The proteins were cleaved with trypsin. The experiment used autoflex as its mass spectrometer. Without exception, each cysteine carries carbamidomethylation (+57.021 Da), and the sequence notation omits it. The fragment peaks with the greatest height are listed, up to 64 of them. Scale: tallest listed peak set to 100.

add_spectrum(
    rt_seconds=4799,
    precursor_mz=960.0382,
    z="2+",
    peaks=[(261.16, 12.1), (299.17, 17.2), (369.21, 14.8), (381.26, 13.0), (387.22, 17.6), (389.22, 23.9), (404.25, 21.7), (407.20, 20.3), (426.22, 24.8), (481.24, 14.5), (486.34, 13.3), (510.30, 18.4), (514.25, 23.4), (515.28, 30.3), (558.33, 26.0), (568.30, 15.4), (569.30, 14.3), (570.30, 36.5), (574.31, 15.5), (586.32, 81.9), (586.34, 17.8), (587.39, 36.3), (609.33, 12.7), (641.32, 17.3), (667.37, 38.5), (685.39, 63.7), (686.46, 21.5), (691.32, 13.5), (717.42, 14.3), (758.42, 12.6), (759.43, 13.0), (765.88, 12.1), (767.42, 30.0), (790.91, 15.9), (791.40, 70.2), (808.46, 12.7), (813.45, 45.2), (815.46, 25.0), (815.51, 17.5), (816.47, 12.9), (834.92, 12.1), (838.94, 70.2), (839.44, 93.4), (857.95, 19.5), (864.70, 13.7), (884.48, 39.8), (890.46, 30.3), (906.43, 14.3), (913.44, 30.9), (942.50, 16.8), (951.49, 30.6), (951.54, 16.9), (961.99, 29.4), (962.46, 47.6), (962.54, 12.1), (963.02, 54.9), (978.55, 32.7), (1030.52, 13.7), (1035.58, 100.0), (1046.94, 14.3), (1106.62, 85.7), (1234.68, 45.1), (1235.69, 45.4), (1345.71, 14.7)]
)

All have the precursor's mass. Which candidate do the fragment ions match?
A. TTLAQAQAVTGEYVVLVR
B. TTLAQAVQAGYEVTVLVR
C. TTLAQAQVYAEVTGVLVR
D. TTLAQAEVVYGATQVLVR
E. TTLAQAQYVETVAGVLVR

Candidate B.

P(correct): 99%
Peak identities: y4 at 486.34, y5 at 587.39, y6 at 686.46, y7 at 815.51, y8 at 978.55, y9 at 1035.58, y10 at 1106.62, y11 at 1234.68, y12²⁺ at 667.37, b4 at 387.22, b5 at 515.28, b6 at 586.32, b7 at 685.39, b8 at 813.45, b9 at 884.48, y11-NH3²⁺ at 609.33, y14-NH3²⁺ at 758.42, b4-H2O at 369.21, b6-H2O at 568.30, b6-NH3 at 569.30, a6 at 558.33, y11 iso1 at 1235.69